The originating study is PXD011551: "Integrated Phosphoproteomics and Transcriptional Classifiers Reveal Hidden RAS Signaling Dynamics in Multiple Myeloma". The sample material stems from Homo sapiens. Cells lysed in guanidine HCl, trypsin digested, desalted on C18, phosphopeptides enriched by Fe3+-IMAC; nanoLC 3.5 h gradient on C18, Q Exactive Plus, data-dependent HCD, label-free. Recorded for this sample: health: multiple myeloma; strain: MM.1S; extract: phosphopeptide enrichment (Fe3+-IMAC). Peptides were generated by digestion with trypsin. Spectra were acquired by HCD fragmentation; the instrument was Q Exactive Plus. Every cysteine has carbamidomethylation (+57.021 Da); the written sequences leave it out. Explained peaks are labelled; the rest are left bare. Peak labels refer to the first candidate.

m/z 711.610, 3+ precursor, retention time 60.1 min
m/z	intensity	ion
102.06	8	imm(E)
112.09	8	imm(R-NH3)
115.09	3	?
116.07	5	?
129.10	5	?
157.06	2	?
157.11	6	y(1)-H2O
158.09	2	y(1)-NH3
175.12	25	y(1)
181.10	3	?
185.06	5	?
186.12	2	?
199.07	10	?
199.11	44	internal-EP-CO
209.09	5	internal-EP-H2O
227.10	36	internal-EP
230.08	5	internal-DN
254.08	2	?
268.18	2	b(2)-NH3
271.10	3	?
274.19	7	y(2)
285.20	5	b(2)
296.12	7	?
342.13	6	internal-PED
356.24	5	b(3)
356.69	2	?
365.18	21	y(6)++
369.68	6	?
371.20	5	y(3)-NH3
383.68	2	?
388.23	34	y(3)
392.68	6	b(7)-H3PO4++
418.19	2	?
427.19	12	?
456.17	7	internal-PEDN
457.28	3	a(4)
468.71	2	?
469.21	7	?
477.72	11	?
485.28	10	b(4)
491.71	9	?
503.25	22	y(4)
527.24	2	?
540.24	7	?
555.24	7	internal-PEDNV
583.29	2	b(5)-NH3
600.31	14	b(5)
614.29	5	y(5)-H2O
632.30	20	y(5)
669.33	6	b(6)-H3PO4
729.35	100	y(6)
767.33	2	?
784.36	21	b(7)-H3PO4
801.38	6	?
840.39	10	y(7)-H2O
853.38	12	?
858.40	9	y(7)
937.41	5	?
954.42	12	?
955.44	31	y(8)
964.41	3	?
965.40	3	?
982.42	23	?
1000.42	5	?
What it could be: {"RKAEDS[Phospho]DS[Phospho]EPEPEDNVR": 0.99}
Chemical formula: C78H127N25O41P2
Intensity explained: 73%
Bonds covered: 12 of 16
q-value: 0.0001
Protein match: 5'-3' exoribonuclease 2 (XRN2, Q9H0D6)
Residues: 494-510
Organism: Homo sapiens
Measured neutral mass: 2131.808 Da